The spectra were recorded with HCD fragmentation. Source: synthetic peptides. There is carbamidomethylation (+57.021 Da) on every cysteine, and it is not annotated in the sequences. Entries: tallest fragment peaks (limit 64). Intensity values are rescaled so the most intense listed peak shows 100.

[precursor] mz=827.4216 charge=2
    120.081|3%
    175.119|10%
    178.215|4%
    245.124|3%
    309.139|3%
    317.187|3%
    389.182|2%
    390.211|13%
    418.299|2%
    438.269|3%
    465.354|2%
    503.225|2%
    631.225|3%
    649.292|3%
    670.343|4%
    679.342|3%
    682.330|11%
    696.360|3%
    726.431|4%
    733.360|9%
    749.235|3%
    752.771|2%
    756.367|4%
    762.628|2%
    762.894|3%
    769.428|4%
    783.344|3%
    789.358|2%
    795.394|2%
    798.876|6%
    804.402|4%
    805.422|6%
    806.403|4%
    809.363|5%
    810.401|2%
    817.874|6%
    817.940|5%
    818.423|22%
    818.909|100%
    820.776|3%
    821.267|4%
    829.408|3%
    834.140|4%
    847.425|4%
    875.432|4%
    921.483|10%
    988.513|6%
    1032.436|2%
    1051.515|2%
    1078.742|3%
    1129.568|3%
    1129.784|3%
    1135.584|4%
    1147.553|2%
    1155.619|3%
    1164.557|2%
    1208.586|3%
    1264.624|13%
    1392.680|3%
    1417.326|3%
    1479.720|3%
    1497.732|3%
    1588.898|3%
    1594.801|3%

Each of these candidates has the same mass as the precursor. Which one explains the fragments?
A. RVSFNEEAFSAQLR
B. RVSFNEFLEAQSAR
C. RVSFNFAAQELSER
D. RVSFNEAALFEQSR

Option D: RVSFNEAALFEQSR. b and y ions with a match: 6 for A, 6 for B, 4 for C and 13 for D.

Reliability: confident
Annotated peaks: F immonium at 120.081 | y1 at 175.119 | y2-NH3 at 245.124 | y3 at 390.211 | y5-NH3 at 649.292 | b6 at 733.360 | b7 at 804.402 | precursor-H2O^2 at 818.423 | precursor-NH3^2 at 818.909 | b8 at 875.432 | y8 at 921.483 | b9 at 988.513 | b10 at 1135.584 | y10-NH3 at 1147.553 | y10 at 1164.557 | b11 at 1264.624 | b12 at 1392.680 | b13 at 1479.720 | y13 at 1497.732